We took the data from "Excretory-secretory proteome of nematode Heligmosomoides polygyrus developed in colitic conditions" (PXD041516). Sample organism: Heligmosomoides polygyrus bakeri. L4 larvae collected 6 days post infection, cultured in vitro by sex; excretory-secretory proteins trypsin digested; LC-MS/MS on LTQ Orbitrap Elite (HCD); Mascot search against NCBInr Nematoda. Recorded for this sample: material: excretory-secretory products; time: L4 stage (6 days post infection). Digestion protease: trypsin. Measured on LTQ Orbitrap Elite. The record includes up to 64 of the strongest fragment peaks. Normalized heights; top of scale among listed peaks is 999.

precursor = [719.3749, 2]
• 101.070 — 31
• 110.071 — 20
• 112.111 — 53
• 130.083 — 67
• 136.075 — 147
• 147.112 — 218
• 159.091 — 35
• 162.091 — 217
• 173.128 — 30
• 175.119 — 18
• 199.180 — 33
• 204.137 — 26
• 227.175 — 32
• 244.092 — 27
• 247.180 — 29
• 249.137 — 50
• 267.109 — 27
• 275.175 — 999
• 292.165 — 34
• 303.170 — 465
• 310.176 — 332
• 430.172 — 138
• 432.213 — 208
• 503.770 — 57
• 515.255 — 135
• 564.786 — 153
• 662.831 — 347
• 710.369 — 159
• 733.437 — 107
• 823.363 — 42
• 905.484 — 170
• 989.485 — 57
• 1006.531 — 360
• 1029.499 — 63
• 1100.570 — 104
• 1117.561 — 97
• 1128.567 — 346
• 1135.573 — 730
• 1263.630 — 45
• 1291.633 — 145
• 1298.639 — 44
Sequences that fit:
1. [+26.0157]-IYETGDRPAVYK - 50%
Precursor neutral mass: 1436.735 Da
Labelled peaks:
147.112	y1 +K
310.176	y2 +Y
733.437	y6
905.484	y8 +GD
1006.531	y9 +T
503.770	y9++
1135.573	y10 +E
1298.639	y11 +Y
303.170	b2 +[+26.0157]-IY
432.213	b3 +E
1029.499	b9
515.255	b9++
1128.567	b10 +V
564.786	b10++
1291.633	b11 +Y
292.165	y2-H2O
1117.561	y10-H2O
112.111	a1
275.175	a2
1100.570	a10
1263.630	a11
710.369	p-H2O++
136.075	Y immonium